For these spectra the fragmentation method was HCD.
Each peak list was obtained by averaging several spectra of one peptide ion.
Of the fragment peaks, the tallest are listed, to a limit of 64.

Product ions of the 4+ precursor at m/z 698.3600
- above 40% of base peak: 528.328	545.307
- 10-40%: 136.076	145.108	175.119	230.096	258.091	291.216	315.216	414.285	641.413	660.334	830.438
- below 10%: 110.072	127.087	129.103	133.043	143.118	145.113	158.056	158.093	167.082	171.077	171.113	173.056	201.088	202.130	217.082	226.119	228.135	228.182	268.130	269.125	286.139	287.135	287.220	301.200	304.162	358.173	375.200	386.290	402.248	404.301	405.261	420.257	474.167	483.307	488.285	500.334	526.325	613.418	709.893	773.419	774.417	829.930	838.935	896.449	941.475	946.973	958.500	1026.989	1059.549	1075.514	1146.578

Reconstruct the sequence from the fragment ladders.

The 4+ precursor ion, m/z 698.3600, has neutral mass 2789.411 Da.

y series, reading in from the C-terminus, initial value water plus a proton (19.018):
y1 175.119: +156.101 = R
y2 304.162: +129.043 = E
y3 375.200: +71.038 = A
y4 488.285: +113.085 = L/I
y5 545.307: +57.022 = G
y6 660.334: +115.027 = D
y7 773.419: +113.085 = L/I
y8 830.438: +57.019 = G
y9 958.500: +128.062 = Q
y10 1059.549: +101.049 = T
y11 1146.578: +87.029 = S
What is left from the last y ion to MH+: 1643.84 = residues left unassigned

The b series is read from the N-terminus and starts from a proton (1.007):
b1 202.130: +201.123 = G with the terminal +144.10
b2 315.216: +113.086 = L/I
b3 414.285: +99.069 = V
b4 528.328: +114.043 = N
b5 641.413: +113.085 = L/I

Joining the ladders at b 641.413 and y 1146.578: 1003.43 = residues left unassigned

These singly charged ions give only part of the sequence: [+144.1021]-GLVNL(1003.43 Da)STQGLDGLAER. Each L may be isoleucine.

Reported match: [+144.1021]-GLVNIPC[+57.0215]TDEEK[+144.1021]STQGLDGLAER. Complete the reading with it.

1003.43: PC[+57.0215]TDEEK[+144.1021], 1003.440 by calculation
Whole peptide: calculated 2789.411 Da, measured 2789.411.

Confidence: 0.99
Fragment assignments: y1 175.119, y2 304.162, y3 375.200, y4 488.285, y5 545.307, y6 660.334, y7 773.419, y8 830.438, y9 958.500, y10 1059.549, y11 1146.578, y12++ 709.893, y13++ 774.417, y14++ 838.935, y15++ 896.449, y16++ 946.973, y17++ 1026.989, y18++ 1075.514, b1 202.130, b2 315.216, b3 414.285, b4 528.328, b5 641.413, y1-NH3 158.093, y2-NH3 287.135, y3-NH3 358.173, y9-NH3 941.475, y14-H2O++ 829.930, a2 287.220, a3 386.290, a4 500.334, a5 613.418, internal GL-CO 143.118, internal GL 171.113, internal DG 173.056, internal AE 201.088, internal TD 217.082, internal NI 228.135, internal PC[+57.0215]-CO 230.096, internal PC[+57.0215] 258.091, internal GLD 286.139, internal EK[+144.1021] 402.248, internal PC[+57.0215]TD 474.167, imm C(cam) 133.043, whole tag 145.108